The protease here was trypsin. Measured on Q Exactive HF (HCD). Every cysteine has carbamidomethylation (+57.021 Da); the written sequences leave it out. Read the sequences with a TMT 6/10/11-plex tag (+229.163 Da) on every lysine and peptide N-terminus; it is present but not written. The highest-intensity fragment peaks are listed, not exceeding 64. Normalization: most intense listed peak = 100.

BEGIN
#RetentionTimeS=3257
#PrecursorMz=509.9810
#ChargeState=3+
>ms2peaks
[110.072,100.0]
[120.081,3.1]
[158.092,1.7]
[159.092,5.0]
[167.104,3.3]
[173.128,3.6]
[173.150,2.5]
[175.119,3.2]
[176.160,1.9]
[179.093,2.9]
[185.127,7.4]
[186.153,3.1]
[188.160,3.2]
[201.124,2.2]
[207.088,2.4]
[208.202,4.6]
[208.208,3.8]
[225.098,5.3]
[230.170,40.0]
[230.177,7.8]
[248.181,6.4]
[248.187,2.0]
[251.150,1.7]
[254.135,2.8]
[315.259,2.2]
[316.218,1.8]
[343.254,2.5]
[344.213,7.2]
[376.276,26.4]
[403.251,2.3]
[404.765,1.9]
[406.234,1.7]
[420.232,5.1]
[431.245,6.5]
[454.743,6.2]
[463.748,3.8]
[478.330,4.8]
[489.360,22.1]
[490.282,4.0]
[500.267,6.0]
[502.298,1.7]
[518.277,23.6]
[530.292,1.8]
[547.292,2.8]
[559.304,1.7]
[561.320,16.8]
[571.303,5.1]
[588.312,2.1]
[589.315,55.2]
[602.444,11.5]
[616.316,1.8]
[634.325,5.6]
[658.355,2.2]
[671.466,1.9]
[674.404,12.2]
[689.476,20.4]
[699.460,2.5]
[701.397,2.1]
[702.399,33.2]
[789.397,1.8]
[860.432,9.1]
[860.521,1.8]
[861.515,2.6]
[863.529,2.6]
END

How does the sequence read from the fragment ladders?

The 3+ precursor at m/z 509.9810 corresponds to a neutral mass of 1526.921 Da.

y series (read from the C-terminus; start 19.018, water plus a proton):
y1 376.276: +357.258 = K(+229.16)
y2 489.360: +113.084 = L/I
y3 602.444: +113.084 = L/I
y4 689.476: +87.032 = S
From the last y ion to the intact peptide (MH+): 838.45 = a gap, not read here

From a start of one proton (1.007), the b ions read from the N-terminal end:
b1 344.213: +343.206 = N with the terminal +229.16
b2 431.245: +87.032 = S
b3 518.277: +87.032 = S
b4 589.315: +71.038 = A
b5 702.399: +113.084 = L/I

Joining the ladders at b 702.399 and y 689.476: 137.06 = H

The spectrum matches NSSALHSLLK, whose calculated mass is 1526.919 Da. These steps cannot tell L from I.

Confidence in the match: 99%
Fragment assignments: 110.072 -> Imm-H | 589.315 -> b4 | 230.170 -> whole tag | 702.399 -> b5 | 376.276 -> y1 | 518.277 -> b3 | 489.360 -> y2 | 689.476 -> y4 | 561.320 -> a4 | 674.404 -> a5 | 602.444 -> y3 | 185.127 -> internal AL | 344.213 -> b1 | 431.245 -> b2 | 454.743 -> b7-H2O^2 | 500.267 -> b3-H2O | 225.098 -> internal HS | 420.232 -> b6^2 | 571.303 -> b4-H2O | 490.282 -> a3 | 463.748 -> b7^2 | 173.128 -> internal SL-CO | 207.088 -> internal HS-H2O | 403.251 -> a2 | 201.124 -> internal SL | 404.765 -> y5-H2O^2 | 671.466 -> y4-H2O | 316.218 -> a1 | 251.150 -> internal LH